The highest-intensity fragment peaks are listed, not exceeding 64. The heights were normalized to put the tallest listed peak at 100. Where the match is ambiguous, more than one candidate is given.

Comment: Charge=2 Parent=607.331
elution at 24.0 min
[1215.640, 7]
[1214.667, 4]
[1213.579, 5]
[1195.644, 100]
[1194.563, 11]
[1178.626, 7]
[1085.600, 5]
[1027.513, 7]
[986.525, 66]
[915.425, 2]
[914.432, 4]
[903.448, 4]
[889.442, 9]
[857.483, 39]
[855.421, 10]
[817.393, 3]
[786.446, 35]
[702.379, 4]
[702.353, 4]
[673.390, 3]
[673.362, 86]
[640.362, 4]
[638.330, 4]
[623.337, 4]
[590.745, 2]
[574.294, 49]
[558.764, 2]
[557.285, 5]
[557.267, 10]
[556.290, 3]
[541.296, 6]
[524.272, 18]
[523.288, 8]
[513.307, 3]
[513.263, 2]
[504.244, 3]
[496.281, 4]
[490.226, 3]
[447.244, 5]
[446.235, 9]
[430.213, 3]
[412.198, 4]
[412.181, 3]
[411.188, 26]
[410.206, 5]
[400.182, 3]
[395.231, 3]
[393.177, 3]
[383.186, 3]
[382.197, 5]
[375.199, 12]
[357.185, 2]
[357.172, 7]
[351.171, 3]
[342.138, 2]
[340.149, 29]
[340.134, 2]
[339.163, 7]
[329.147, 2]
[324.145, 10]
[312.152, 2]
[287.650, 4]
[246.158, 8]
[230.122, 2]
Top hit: QVEALVQAEAR
Estimated confidence: 99%
PTMs: none
Molecular formula: C51H88N16O18
Intensity explained: 61%
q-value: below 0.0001
Source protein: ParB, chromosome partitioning protein ParB (parB, Q57AK0)
Residues: 219-229
Stretches of unproven order: A10-R11
Peaks accounted for:
246.158  y2
287.650  y5^2
329.147  internal QAE
339.163  b3-18
340.149  b3-17
357.185  y3-18
375.199  y3
400.182  internal QAEA
410.206  b4-18
411.188  b4-17
446.235  y4
523.288  b5-18
524.272  b5-17
541.296  b5
557.267  y5-17
574.294  y5
623.337  b6-17
640.362  b6
673.362  y6
786.446  y7
857.483  y8
986.525  y9
1085.600  y10

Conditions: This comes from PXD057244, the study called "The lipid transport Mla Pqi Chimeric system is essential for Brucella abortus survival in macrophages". Derived from Brucella abortus. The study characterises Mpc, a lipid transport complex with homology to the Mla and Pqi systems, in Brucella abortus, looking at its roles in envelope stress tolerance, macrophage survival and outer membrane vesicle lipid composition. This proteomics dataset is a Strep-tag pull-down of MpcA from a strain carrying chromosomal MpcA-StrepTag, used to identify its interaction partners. The sample: material: cell lysate; extract: Strep-tag affinity pull-down of MpcA (MagStrep XT beads). Proteins were cut into peptides with trypsin. Which instrument? timsTOF Pro.